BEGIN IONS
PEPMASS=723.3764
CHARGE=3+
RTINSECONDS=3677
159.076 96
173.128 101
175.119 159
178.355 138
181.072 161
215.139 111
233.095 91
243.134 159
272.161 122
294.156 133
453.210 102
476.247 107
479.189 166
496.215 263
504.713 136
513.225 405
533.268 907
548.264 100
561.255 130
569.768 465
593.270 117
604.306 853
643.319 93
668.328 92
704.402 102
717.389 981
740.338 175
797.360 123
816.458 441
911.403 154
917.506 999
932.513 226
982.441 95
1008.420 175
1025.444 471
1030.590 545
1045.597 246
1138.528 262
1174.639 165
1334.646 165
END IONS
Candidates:
* (carb)-HLSDPFGNNLLTVIAGTAER - leaning, 75%
What each peak is: 159.076 internal-GT; 175.119 y1; 181.072 b1; 215.139 internal-LT; 294.156 b2; 476.247 y4; 496.215 b4; 504.713 b9-NH3++; 513.225 b9++; 533.268 y5; 561.255 b10-NH3++; 569.768 b10++; 593.270 b5; 604.306 y6; 643.319 internal-PFGNNL; 717.389 y7; 740.338 b6; 797.360 b7; 816.458 y8; 911.403 b8; 917.506 y9; 1008.420 b9-NH3; 1025.444 b9; 1030.590 y10; 1138.528 b10; 1334.646 b12-H2O

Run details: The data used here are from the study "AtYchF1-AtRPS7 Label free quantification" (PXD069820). The sample was prepared from Arabidopsis thaliana. The protease used was trypsin. Fragmentation: HCD; instrument: Orbitrap Fusion Lumos.